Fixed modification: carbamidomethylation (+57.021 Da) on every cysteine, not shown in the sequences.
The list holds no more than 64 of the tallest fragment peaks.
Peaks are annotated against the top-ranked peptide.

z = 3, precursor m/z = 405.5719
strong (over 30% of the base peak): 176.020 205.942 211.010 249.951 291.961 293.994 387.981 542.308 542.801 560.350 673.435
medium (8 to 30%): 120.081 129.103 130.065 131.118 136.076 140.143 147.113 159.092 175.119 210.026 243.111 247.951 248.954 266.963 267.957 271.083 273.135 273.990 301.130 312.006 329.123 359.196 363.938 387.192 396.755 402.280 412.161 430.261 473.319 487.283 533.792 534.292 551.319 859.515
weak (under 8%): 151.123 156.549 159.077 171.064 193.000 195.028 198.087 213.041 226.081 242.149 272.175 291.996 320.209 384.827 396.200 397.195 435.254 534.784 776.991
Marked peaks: y1 = 175.119, y3 = 402.280, y4 = 473.319, y5 = 560.350, y6 = 673.435, y7 = 859.515, y7 2+ = 430.261, y8 2+ = 487.283, b2 = 242.149, y9-H2O 2+ = 542.308, y9-NH3 2+ = 542.801, imm(W) = 159.092
Proposed sequence: IQNWLSAKVR
P(correct): 99%
Runners-up: none found
Modified residues: none
Formula: C55H91N17O14
Calculated monoisotopic mass: 1213.6931 Da
Matched intensity: 30%
Backbone bonds with an ion: 7 of 9
Taxon: Homo sapiens
Neutral mass: 1213.694 Da

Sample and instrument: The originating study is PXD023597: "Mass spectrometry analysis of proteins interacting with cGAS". The sample comes from Homo sapiens. The sample: strain: HEK293A; material: cell lysate immunoprecipitate; extract: S-protein agarose pull-down, SDS-PAGE gel slices, trypsin digest. Protein digestion was performed with trypsin. MS/MS on LTQ Orbitrap Elite, fragmentation by HCD.